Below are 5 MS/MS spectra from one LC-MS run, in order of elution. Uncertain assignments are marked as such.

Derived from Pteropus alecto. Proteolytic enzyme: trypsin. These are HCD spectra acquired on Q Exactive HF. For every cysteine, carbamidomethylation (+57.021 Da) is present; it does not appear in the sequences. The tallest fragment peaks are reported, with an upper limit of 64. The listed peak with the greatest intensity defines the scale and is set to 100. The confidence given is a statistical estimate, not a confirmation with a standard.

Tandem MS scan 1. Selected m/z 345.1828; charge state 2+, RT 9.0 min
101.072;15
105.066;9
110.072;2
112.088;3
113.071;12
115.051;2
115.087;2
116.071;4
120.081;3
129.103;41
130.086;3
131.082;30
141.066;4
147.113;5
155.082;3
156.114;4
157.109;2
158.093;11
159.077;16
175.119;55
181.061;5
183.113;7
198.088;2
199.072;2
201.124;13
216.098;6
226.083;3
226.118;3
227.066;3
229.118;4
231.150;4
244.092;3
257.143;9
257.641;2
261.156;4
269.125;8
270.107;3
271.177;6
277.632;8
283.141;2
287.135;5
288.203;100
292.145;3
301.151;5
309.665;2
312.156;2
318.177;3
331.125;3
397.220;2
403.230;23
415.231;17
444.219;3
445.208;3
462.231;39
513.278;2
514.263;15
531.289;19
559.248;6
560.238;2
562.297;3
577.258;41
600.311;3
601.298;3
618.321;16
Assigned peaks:
mz,ion
175.12,y1 +R
288.20,y2 +L
403.23,y3 +D
531.29,y5 +AG
159.08,b2 +SA
287.14,b4 +AG
157.11,y1-H2O
158.09,y1-NH3
271.18,y2-NH3
513.28,y5-H2O
514.26,y5-NH3
257.14,y5-H2O++
141.07,b2-H2O
269.13,b4-H2O
131.08,a2
201.12,DL-CO internal
229.12,DL internal
244.09,AGD internal
112.09,imm. R-NH3
Proposed sequence: SAAGDLR, 35%; alternatively TGQGQAK, 5%
The fragments do not clearly separate these candidates.

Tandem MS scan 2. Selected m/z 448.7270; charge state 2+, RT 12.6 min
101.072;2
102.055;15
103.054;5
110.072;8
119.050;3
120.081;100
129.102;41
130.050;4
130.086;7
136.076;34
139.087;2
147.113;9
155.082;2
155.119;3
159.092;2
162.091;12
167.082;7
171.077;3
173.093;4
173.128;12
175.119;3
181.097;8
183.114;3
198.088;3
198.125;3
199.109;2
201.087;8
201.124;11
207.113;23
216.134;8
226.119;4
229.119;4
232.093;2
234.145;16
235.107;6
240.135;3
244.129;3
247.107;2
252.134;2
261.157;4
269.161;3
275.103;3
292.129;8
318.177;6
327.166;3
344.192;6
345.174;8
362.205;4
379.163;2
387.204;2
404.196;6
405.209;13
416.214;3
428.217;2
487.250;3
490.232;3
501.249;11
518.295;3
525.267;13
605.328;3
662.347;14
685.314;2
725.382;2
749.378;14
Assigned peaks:
mz,ion
147.11,y1 +K
261.16,y2 +N
318.18,y3 +G
405.21,y4 +S
518.30,y5 +I
605.33,y6 +S
662.35,y7 +G
749.38,y8 +S
235.11,b2 +FS
292.13,b3 +G
379.16,b4 +S
129.10,y1-H2O
130.09,y1-NH3
244.13,y2-NH3
387.20,y4-H2O
207.11,a2
173.13,SI-CO internal
183.11,SI-H2O internal
201.12,SI internal
232.09,SGS internal
345.17,SGSI internal
120.08,imm. F
Proposed sequence: FSGSISGNK, 99%
PTMs: none; Share of listed intensity explained: 56%; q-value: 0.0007

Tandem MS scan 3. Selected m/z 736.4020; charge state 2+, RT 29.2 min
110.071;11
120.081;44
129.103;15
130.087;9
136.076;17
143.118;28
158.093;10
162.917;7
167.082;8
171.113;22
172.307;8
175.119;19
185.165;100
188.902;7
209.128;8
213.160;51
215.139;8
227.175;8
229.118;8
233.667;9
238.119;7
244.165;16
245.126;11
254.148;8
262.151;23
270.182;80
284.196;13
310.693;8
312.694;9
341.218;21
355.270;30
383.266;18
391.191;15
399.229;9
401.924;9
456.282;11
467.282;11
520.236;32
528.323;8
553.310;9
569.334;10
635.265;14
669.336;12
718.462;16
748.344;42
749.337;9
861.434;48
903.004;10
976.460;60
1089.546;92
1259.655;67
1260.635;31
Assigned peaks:
mz,ion
175.12,y1 +R
262.15,y2 +S
391.19,y3 +E
520.24,y4 +E
635.27,y5 +D
748.34,y6 +L
861.43,y7 +I
976.46,y8 +D
1089.55,y9 +L
1259.66,y11 +GI
213.16,b2 +LV
270.18,b3 +G
383.27,b4 +I
158.09,y1-NH3
245.13,y2-NH3
185.17,a2
355.27,a4
143.12,GI-CO internal
171.11,GI internal
227.18,IL internal
229.12,LD internal
284.20,GIL internal
Proposed sequence: LVGILDILDEESR, 99%
PTMs: none; Share of listed intensity explained: 68%; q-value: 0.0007

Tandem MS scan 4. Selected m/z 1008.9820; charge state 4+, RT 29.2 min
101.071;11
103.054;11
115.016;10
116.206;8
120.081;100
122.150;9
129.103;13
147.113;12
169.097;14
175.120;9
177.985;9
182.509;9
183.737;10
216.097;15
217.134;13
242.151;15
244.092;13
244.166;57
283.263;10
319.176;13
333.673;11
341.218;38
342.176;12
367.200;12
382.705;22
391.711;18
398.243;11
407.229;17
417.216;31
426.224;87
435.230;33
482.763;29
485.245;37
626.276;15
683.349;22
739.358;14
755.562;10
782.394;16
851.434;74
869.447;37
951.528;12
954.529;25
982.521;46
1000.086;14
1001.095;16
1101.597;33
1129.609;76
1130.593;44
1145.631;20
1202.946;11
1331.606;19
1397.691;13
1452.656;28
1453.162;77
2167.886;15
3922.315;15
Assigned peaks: no ion series assigned
Proposed sequence: no reliable match

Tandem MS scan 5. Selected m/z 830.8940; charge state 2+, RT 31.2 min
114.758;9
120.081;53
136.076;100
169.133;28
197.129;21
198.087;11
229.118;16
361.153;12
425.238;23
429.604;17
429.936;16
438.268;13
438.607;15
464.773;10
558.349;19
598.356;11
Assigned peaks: no ion series assigned
Proposed sequence: unknown